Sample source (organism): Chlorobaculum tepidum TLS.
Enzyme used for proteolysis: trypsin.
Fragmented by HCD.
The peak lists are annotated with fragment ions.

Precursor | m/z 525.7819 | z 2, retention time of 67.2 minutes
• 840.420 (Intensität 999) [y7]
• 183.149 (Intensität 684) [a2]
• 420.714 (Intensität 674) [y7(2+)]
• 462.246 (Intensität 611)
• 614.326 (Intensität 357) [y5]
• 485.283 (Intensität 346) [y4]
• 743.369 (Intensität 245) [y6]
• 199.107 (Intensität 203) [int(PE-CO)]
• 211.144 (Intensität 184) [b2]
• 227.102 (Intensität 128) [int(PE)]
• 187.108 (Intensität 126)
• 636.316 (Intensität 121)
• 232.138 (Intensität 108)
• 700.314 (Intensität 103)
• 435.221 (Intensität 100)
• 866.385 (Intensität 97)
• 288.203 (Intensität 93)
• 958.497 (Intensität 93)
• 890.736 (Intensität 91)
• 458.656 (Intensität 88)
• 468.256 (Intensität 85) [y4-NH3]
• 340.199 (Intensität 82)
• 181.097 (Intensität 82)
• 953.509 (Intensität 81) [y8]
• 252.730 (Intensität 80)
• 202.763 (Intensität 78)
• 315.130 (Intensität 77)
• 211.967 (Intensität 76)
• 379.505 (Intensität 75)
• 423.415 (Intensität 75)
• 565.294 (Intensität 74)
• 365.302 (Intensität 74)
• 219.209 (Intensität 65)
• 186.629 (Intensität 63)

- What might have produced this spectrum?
  PLPEEPNVR 99%